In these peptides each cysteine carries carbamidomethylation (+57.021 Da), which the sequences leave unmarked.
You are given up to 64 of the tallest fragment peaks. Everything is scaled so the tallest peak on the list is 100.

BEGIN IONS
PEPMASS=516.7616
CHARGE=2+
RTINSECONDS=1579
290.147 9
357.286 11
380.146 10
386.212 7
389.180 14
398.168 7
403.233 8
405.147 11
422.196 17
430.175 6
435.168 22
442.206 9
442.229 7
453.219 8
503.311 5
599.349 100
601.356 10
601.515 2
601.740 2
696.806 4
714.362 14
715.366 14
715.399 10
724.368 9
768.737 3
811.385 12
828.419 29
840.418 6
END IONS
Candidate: GFNDPVLDR, strong
Formula: C45H69N13O15 | Monoisotopic mass: 1031.5036 Da | Mass error: +4.9 ppm | Cleavages seen: 4 of 8 | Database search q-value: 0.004 | Observed mass: 1031.509 Da | Order not fixed by the main ion series: G1-F2, N3-D4, P5-V6, D8-R9
Annotated peaks: 599.349 -> y5+ | 828.419 -> y7+ | 811.385 -> y7-NH3+ | 290.147 -> y2+ | 403.233 -> y3+

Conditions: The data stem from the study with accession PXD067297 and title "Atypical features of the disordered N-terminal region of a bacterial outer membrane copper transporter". The origin of the sample is Caulobacter vibrioides NA1000. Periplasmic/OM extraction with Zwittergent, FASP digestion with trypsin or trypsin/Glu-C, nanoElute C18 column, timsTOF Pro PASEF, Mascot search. Sample details: strain: NA1000; medium: PYE. Protease: trypsin. Spectra were acquired on timsTOF Pro.